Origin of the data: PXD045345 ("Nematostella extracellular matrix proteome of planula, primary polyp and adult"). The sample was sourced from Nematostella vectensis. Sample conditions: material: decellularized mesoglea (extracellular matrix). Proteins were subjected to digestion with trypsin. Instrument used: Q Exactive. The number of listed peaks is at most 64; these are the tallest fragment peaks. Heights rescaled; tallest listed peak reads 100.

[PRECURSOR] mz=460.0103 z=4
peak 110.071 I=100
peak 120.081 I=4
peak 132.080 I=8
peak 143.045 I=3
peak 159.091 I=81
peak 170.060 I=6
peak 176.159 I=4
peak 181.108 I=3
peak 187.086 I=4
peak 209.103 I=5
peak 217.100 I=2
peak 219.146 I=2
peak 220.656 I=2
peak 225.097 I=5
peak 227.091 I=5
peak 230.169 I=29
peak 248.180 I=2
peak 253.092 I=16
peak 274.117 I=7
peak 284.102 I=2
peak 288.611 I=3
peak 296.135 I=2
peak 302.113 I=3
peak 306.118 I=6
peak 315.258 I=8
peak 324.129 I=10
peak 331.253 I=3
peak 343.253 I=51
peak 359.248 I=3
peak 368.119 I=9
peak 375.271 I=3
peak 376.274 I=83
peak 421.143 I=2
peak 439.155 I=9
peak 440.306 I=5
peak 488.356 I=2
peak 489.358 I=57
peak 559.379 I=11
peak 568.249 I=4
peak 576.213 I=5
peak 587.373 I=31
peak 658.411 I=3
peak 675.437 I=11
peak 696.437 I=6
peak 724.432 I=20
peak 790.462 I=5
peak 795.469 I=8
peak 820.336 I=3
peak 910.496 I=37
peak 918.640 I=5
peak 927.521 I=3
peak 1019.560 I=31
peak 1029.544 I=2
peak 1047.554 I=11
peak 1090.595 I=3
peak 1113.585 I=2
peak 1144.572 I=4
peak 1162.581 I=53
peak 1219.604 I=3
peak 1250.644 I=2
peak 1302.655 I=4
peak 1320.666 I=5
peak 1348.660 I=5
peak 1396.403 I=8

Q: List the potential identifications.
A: [TMT6plex]-LPFHADHDWLK[TMT6plex], 99%

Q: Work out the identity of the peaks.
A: {"y1": 376.274, "y2": 489.358, "y3": 675.437, "y4": 790.462, "y5": 927.521, "y7": 1113.585, "y8": 1250.644, "b1": 343.253, "b2": 440.306, "b3": 587.373, "b4": 724.432, "b5": 795.469, "b6": 910.496, "b7": 1047.554, "b8": 1162.581, "b9": 1348.660, "y1-NH3": 359.248, "y3-NH3": 658.411, "b7-H2O": 1029.544, "b8-H2O": 1144.572, "a1": 315.258, "a3": 559.379, "a4": 696.437, "a7": 1019.560, "a9": 1320.666, "int HA-CO": 181.108, "int HA": 209.103, "int DH-CO": 225.097, "int DH": 253.092, "int DW-CO": 274.117, "int DW": 302.113, "int HAD": 324.129, "int DHD": 368.119, "int ADHD": 439.155, "int PFHAD": 568.249, "Imm-H": 110.071, "Imm-F": 120.081, "Imm-W": 159.091, "whole tag": 230.169}